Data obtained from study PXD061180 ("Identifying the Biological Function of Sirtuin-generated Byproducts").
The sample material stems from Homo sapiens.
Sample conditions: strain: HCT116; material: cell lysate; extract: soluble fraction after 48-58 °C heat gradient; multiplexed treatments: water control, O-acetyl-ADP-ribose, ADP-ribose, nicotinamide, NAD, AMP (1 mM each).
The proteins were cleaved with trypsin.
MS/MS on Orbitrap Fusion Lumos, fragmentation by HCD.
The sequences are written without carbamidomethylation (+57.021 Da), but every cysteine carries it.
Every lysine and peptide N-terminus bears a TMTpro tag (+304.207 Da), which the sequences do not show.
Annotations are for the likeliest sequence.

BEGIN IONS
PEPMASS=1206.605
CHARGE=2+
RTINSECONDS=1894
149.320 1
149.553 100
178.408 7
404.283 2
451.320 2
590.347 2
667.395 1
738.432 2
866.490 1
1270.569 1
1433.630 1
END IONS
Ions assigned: y1 +K at 451.320; y3 +TD at 667.395; y4 +A at 738.432; y5 +Q at 866.490; b1 +V at 404.283; b3 +AD at 590.347; b8 at 1270.569; b9 +Y at 1433.630
Interpretation: VADYCENNYIQATDK
Estimated confidence: 90%
Other contenders: none
Matched intensity: 10% | Bond coverage: 8 of 14 | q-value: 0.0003 | Source protein: Abl interactor 1 (ABI1, Q8IZP0) | Position in protein: 29-43 | Measured neutral mass: 2411.195 Da | Residues the ladder does not order: A2-D3, Y4-N8, T13-D14